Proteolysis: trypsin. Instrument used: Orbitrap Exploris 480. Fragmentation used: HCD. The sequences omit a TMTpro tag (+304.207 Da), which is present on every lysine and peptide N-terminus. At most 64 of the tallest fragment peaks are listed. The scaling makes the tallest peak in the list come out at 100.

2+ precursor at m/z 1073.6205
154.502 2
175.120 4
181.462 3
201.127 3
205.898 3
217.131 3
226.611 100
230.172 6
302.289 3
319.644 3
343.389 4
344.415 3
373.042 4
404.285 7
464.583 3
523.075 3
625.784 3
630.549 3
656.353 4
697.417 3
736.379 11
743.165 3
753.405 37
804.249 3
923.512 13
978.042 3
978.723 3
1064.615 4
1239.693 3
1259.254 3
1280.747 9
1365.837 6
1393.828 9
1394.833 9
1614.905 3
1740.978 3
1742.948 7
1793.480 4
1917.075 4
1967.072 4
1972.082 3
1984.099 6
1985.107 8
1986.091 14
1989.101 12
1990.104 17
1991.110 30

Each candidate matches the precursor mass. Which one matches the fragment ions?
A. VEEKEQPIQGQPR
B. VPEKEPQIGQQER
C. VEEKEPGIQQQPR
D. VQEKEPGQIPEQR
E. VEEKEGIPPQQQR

Answer: E
Matched b and y fragment ions: 5 for A, 4 for B, 6 for C, 5 for D and 9 for E.

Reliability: confident
Peak annotations: 175.120 y1+; 404.285 b1+; 656.353 y5+; 697.417 b7++; 736.379 y6-NH3+; 753.405 y6+; 923.512 y8+; 978.042 b12-NH3++; 1064.615 prec-H2O++; 1280.747 b6+; 1365.837 a7+; 1393.828 b7+; 1394.833 b7+ M+1; 1742.948 y12+